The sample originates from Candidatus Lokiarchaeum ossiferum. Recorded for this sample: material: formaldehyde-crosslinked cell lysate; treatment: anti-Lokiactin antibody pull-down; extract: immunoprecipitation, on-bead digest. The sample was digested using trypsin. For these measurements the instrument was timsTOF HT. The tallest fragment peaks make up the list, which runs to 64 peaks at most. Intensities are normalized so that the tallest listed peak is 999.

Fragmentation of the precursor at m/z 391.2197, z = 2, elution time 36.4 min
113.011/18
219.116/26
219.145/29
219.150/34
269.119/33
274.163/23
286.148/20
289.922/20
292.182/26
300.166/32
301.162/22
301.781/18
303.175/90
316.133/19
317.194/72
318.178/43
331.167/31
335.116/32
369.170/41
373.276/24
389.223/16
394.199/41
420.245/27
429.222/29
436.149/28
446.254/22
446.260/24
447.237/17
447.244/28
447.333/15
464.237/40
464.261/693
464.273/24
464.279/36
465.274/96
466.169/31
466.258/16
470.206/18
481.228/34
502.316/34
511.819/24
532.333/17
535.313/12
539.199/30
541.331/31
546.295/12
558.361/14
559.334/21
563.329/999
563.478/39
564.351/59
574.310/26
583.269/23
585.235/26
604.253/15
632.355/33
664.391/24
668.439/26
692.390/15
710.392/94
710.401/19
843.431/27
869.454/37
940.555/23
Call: AFVFAAR
Confidence: 95%
Formula: C38H56N10O8 | Calculated monoisotopic mass: 780.4283 Da | Precursor error: -4.4 ppm | Share of listed intensity explained: 54% | Neutral mass: 780.425 Da
Peak annotations:
113.011/18 ?
219.116/26 b2
219.145/29 ?
219.150/34 ?
269.119/33 ?
274.163/23 ?
286.148/20 ?
289.922/20 ?
292.182/26 ?
300.166/32 b3-H2O
301.162/22 ?
301.781/18 ?
303.175/90 ?
316.133/19 ?
317.194/72 y3
318.178/43 b3
331.167/31 ?
335.116/32 ?
369.170/41 ?
373.276/24 ?
389.223/16 ?
394.199/41 ?
420.245/27 ?
429.222/29 ?
436.149/28 ?
446.254/22 y4-H2O
446.260/24 ?
447.237/17 b4-H2O
447.244/28 ?
447.333/15 ?
464.237/40 ?
464.261/693 y4
464.273/24 ?
464.279/36 ?
465.274/96 ?
466.169/31 ?
466.258/16 ?
470.206/18 ?
481.228/34 ?
502.316/34 ?
511.819/24 ?
532.333/17 ?
535.313/12 ?
539.199/30 ?
541.331/31 ?
546.295/12 y5-NH3
558.361/14 ?
559.334/21 ?
563.329/999 y5
563.478/39 ?
564.351/59 ?
574.310/26 ?
583.269/23 ?
585.235/26 ?
604.253/15 ?
632.355/33 ?
664.391/24 ?
668.439/26 ?
692.390/15 ?
710.392/94 ?
710.401/19 y6
843.431/27 ?
869.454/37 ?
940.555/23 ?